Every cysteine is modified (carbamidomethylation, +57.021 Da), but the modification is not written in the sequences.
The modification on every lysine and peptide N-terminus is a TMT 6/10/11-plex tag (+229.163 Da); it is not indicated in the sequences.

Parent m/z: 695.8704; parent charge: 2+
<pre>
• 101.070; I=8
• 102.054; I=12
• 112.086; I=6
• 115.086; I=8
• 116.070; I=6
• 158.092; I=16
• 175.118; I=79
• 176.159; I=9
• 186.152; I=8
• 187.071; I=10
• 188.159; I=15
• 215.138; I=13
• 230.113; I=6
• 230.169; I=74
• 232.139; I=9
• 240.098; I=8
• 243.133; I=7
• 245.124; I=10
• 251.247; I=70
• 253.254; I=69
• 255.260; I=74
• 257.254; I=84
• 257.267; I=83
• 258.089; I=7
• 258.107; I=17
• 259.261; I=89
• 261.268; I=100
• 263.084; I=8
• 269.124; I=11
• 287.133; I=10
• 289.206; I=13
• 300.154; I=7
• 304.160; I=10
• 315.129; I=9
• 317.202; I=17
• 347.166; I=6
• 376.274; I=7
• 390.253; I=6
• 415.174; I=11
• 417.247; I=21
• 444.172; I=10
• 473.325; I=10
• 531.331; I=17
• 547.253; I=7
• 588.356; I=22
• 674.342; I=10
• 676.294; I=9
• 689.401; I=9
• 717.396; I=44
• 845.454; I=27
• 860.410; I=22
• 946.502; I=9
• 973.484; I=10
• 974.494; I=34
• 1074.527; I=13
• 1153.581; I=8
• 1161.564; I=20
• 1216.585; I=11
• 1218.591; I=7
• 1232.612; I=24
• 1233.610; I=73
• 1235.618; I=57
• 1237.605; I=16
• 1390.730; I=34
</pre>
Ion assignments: 101.070 (immonium Q) | 102.054 (immonium E) | 112.086 (immonium R-NH3) | 158.092 (y(1)-NH3) | 175.118 (y(1)) | 230.169 (cleaved tag) | 287.133 (y(2)-NH3) | 289.206 (a(1)) | 300.154 (int LGE) | 304.160 (y(2)) | 315.129 (int GEQ) | 317.202 (b(1)) | 390.253 (a(2)) | 417.247 (y(3)) | 444.172 (int GEQE) | 531.331 (b(3)) | 588.356 (b(4)) | 674.342 (y(5)) | 689.401 (a(5)) | 717.396 (b(5)) | 845.454 (b(6)) | 860.410 (y(7)) | 946.502 (a(7)) | 973.484 (y(8)) | 974.494 (b(7)) | 1074.527 (y(9)) | 1390.730 (p)
Top hit: STLGEQEIER
Estimated confidence: high
Close rivals: none
Calculated monoisotopic mass: 1389.7303 Da
Precursor error: -2.9 ppm
Share of listed intensity explained: 36%
Cleavages seen: 9 of 9
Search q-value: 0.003
Protein's organism: Mytilus galloprovincialis
Peptide ends: one end was not made by the enzyme
Residues whose order the peaks leave open: none

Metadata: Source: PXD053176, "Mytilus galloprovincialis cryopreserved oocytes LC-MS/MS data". The sample is from Mytilus galloprovincialis. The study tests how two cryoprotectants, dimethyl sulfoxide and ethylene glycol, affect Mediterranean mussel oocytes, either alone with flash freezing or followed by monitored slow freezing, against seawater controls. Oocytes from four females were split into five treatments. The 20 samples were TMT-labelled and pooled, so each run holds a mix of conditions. Experimental condition: material: oocytes; multiplexed conditions: seawater control, DMSO 1.5 M, ethylene glycol 1.5 M, each cryoprotectant with flash freezing or monitored slow freezing; fraction: 1. Proteolytic enzyme: trypsin. Analysis was carried out on LTQ Orbitrap Elite.